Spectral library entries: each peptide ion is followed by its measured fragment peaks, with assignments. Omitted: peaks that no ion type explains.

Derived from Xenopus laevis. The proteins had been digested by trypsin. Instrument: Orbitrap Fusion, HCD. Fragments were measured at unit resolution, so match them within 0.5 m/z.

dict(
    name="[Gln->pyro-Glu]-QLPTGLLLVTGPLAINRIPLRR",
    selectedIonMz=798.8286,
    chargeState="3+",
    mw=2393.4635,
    ms2=[(175.12,29,"y1"),(212.13,11,"b4^2"),(331.22,10,"y2"),(405.23,21,"b4-H2O"),(462.09,38,"b5-H2O"),(463.10,15,"b5-H2O M+1"),(480.18,32,"b5"),(593.27,48,"b6"),(594.33,20,"b6 M+1"),(659.93,14,"y11^2"),(688.73,32,"y12^2"),(724.37,30,"y20^3"),(739.02,55,"y13^2"),(788.59,71,"y14^2"),(845.27,100,"y15^2"),(901.80,70,"y16^2"),(958.36,19,"y17^2"),(1037.34,17,"y19^2"),(1101.62,9,"b21-H2O^2")]
)
Reliability: almost certain

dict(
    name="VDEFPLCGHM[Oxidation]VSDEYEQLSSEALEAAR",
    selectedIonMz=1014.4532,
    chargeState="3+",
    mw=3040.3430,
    ms2=[(136.02,29,"immonium Y"),(175.19,13,"y1"),(187.17,10,"a2"),(215.15,22,"b2"),(246.15,9,"y2"),(317.22,11,"y3"),(344.12,44,"b3"),(446.17,19,"y4"),(447.37,7,"y4 M+1"),(463.21,7,"a4"),(491.21,16,"b4"),(559.30,18,"y5"),(630.33,27,"y6"),(631.33,8,"y6 M+1"),(673.39,8,"a6"),(759.32,19,"y7"),(788.44,10,"b14^2"),(846.43,41,"y8"),(847.48,23,"y8 M+1"),(933.44,100,"y9"),(998.58,12,"b17^2"),(1046.54,47,"y10"),(1047.53,33,"y10 M+1"),(1157.48,11,"y11-NH3"),(1174.56,22,"y11"),(1244.67,26,"b11"),(1267.52,17,"y23-NH3^2 or y23-H2O^2"),(1303.53,17,"y12 or a12"),(1466.66,7,"y13"),(1575.56,7,"b14"),(1576.67,6,"b14 M+1"),(1595.84,6,"y14"),(1596.70,6,"y14 M+1")]
)
Reliability: almost certain

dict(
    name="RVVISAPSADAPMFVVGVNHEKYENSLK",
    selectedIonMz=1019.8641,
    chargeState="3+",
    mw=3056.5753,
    ms2=[(147.15,44,"y1"),(231.09,82,"y4^2"),(260.19,46,"y2"),(626.30,31,"b6"),(709.34,51,"y12^2"),(712.82,34,"b14-H2O^2"),(721.98,53,"b14^2"),(881.27,47,"y7 or b9"),(996.55,100,"b10"),(1067.62,94,"b11"),(1153.33,79,"b22^2"),(1295.65,36,"b13 or y24^2"),(1360.54,26,"y11"),(1401.88,28,"y26^2"),(1417.70,37,"y12"),(1516.93,31,"y13"),(1615.85,24,"y14"),(1796.76,14,"b18")]
)
Reliability: almost certain

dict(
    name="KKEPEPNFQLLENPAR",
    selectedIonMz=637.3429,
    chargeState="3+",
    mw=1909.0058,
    ms2=[(129.07,100,"b2^2"),(175.10,46,"y1"),(326.19,22,"y3-NH3"),(343.16,26,"y3"),(355.06,22,"b6^2"),(457.20,56,"y4"),(486.12,21,"b8^2"),(544.66,26,"y9^2"),(586.17,70,"y5"),(606.40,38,"b10^2"),(699.31,79,"y6"),(714.84,24,"y12^2"),(812.35,91,"y7"),(813.36,40,"y7 M+1"),(823.43,28,"b7"),(923.42,23,"y8-NH3"),(940.37,18,"y8"),(1087.61,18,"y9"),(1098.40,13,"b9"),(1211.65,11,"b10"),(1212.74,6,"b10 M+1")]
)
Reliability: almost certain

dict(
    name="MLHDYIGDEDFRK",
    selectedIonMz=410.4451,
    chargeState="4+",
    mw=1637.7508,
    ms2=[(120.17,72,"immonium F"),(129.09,95,"y1-H2O"),(136.01,100,"immonium Y"),(147.05,54,"y1"),(217.09,44,"a2"),(225.88,54,"y3^2"),(450.16,86,"y3"),(565.25,40,"y4"),(694.23,25,"y5"),(698.31,39,"y11^2"),(738.28,13,"b12-NH3^2 or b12-H2O^2"),(809.37,13,"y6"),(866.29,38,"y7"),(867.31,25,"y7 M+1"),(1142.31,3,"y9"),(1257.50,2,"y10")]
)
Reliability: almost certain

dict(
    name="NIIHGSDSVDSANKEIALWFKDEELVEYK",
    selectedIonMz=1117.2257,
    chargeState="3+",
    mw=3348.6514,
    ms2=[(129.12,23,"y1-H2O"),(136.12,23,"immonium Y"),(147.01,19,"y1"),(200.19,37,"a2"),(228.09,90,"b2"),(310.04,42,"y2"),(341.12,28,"b3"),(421.11,26,"y3-H2O"),(439.32,18,"y3"),(478.26,38,"b4"),(535.28,12,"b5"),(538.16,20,"y4"),(763.35,23,"y6-NH3"),(784.76,26,"b15^2"),(841.01,28,"b16^2"),(876.48,28,"b17^2"),(909.50,17,"y7"),(933.13,31,"b18^2"),(956.98,17,"y15^2"),(1004.25,94,"y26^3"),(1041.90,74,"y27^3"),(1364.80,37,"y23^2"),(1436.92,100,"y25^2"),(1456.09,26,"b26^2"),(1505.33,31,"y26^2"),(1521.15,18,"b27^2"),(1602.52,10,"b28^2"),(1912.07,6,"y15")]
)
Reliability: almost certain